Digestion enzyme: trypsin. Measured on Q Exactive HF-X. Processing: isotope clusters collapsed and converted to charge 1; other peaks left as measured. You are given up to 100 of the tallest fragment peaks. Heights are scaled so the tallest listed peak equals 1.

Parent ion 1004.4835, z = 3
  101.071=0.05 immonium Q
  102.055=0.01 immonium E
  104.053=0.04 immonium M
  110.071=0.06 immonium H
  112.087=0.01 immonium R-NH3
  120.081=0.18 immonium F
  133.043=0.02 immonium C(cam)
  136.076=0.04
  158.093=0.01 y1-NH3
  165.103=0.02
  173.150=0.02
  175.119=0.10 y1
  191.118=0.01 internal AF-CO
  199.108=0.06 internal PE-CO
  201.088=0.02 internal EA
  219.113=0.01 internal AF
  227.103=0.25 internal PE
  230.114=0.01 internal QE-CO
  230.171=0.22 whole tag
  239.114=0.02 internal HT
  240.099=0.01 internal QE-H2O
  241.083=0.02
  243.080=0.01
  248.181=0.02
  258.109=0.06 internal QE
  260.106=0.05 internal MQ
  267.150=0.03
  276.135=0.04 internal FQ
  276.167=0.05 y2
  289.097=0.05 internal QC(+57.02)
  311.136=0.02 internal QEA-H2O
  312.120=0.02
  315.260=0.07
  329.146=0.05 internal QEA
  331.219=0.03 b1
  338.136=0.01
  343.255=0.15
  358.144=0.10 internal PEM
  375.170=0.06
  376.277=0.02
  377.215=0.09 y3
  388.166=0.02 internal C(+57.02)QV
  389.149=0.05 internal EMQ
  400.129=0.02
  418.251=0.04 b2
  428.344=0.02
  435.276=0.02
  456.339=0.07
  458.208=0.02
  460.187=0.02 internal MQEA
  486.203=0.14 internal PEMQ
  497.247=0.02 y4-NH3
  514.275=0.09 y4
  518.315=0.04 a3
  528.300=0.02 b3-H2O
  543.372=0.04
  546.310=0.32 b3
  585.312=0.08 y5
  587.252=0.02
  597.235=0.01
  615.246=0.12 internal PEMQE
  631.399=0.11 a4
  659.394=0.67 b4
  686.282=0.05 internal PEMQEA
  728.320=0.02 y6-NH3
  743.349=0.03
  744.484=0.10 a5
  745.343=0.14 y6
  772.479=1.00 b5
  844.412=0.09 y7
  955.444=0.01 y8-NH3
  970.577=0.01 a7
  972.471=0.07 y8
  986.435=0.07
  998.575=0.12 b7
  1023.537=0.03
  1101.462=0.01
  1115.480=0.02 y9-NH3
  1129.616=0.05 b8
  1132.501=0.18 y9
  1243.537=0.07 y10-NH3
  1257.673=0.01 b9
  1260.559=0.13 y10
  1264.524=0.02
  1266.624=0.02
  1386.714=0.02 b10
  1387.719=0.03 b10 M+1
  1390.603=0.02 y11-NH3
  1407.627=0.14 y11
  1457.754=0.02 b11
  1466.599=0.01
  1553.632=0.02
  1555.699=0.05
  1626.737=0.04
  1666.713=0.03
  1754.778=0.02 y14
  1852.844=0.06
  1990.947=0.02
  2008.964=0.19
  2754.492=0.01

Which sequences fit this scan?
1. (+229.16)-TSQLIPEMQEAFFQC(+57.02)QVC(+57.02)AHTTR (prob. 99%)